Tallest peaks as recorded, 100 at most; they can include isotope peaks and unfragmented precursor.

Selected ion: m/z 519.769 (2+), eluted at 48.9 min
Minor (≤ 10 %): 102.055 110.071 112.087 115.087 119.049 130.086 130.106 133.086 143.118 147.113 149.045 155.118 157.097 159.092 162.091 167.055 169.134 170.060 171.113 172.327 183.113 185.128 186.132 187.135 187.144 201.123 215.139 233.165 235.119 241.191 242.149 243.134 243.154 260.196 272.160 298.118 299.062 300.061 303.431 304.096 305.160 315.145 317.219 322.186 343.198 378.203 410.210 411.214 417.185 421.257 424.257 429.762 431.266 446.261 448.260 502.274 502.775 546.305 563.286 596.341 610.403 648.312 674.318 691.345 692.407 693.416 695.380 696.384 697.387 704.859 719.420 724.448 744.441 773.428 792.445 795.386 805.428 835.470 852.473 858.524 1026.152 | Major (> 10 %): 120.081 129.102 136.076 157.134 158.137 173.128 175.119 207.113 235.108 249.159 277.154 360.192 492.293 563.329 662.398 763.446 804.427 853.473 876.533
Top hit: SFLQDMGLK
Probability correct: 0.98
Modifications: none
Intensity explained: 18%
Cleavages seen: 7 of 8
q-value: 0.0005
Source protein: Alpha-2-macroglobulin (A2M, Q7SIH1)
Residues: 670-678
Precursor neutral mass: 1037.523 Da
Peptide ends: one end was not made by the enzyme
Fragment annotation:
m/z 120.081: immonium F
m/z 129.102: y1-H2O
m/z 130.086: y1-NH3
m/z 130.106: y1-H2O 13C
m/z 147.113: y1
m/z 207.113: a2
m/z 235.108: b2
m/z 260.196: y2
m/z 317.219: y3
m/z 448.260: y4
m/z 563.286: y5
m/z 674.318: y6-NH3
m/z 691.345: y6
m/z 804.427: y7
m/z 805.428: y7 13C

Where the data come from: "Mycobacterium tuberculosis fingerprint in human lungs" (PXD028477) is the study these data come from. Organisms in this study: Homo sapiens and Mycobacterium tuberculosis H37Rv. Experimental condition: material: exhaled breath condensate; extract: total protein, trypsin digest. Cleavage enzyme: trypsin. MS/MS acquired on Q Exactive HF-X.